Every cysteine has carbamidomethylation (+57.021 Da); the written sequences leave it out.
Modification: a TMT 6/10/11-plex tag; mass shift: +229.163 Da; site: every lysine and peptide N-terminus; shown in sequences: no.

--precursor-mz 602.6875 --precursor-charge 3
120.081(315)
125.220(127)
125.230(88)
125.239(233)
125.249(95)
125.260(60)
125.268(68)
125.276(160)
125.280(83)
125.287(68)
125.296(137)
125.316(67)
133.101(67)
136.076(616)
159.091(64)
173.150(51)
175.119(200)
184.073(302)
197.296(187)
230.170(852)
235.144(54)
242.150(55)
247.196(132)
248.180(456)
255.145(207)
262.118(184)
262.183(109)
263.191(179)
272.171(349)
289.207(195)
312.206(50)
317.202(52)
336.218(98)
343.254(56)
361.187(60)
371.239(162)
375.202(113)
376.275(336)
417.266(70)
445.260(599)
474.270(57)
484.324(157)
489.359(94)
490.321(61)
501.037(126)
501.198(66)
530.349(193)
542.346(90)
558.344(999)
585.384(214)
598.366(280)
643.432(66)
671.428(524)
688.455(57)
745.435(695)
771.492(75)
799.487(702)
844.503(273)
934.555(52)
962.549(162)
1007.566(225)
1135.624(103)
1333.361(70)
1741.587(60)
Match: SQLLQYVFNLVPR (0.99)
Calculated mass: 1805.0402 Da
Explained intensity: 67%
Cleavages seen: 12 of 12
Order not shown by the fragments: none
Fragment assignments: immonium F = 120.08, immonium Y = 136.08, y1 = 175.12, cleaved tag = 230.17, int(QL) = 242.15, y2-NH3 = 255.15, int(FN) = 262.12, y2 = 272.17, a1 = 289.21, b1 = 317.20, int(VFN) = 361.19, y3 = 371.24, int(FNL) = 375.20, a2 = 417.27, b2 = 445.26, int(VFNL) = 474.27, y4 = 484.32, a3 = 530.35, b3 = 558.34, y5 = 598.37, a4 = 643.43, b4 = 671.43, y6 = 745.44, a5 = 771.49, b5 = 799.49, y7 = 844.50, a6 = 934.56, b6 = 962.55, y8 = 1007.57, y9 = 1135.62

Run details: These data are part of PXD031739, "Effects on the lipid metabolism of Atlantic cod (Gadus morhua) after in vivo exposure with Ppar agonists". The sample was sourced from Gadus morhua. Juvenile male Atlantic cod were injected with the Ppar agonists WY-14,643 or GW501516 at low and high dose, or with solvent control. Liver proteomics with TMT 10-plex labelling was used to study effects on lipid metabolism. The protease here was trypsin. These are HCD spectra acquired on Q Exactive.